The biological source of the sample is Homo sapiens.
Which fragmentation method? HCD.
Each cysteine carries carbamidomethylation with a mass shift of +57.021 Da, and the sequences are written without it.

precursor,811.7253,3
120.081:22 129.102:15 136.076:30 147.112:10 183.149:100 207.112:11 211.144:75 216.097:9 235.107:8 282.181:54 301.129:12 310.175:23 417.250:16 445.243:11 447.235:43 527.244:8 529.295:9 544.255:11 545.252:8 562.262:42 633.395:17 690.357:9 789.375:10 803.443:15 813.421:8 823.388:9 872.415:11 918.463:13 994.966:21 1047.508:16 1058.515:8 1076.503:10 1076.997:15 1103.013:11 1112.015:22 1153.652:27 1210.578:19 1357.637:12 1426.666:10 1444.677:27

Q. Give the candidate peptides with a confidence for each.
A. PLAYSQETVSFYEDLKN[+0.9840]HYK (99%)

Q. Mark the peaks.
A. 147.112 (y1 +K), 310.175 (y2 +Y), 447.235 (y3 +H), 562.262 (y4 +N[+0.9840]), 690.357 (y5 +K), 803.443 (y6 +L), 918.463 (y7 +D), 1047.508 (y8 +E), 1210.578 (y9 +Y), 1357.637 (y10 +F), 1444.677 (y11 +S), 994.966 (y16++), 1076.503 (y17++ +Y), 1112.015 (y18++ +A), 211.144 (b2 +PL), 282.181 (b3 +A), 445.243 (b4 +Y), 789.375 (b7 +SQE), 129.102 (y1-H2O), 544.255 (y4-H2O), 1426.666 (y11-H2O), 1103.013 (y18-H2O++), 872.415 (b8-H2O), 1058.515 (b10-H2O), 183.149 (a2), 417.250 (a4), 207.112 (internal-AY-CO), 216.097 (internal-SQ), 235.107 (internal-AY), 301.129 (internal-HY), 120.081 (F immonium), 136.076 (Y immonium), 1076.997 (y17++ isotope)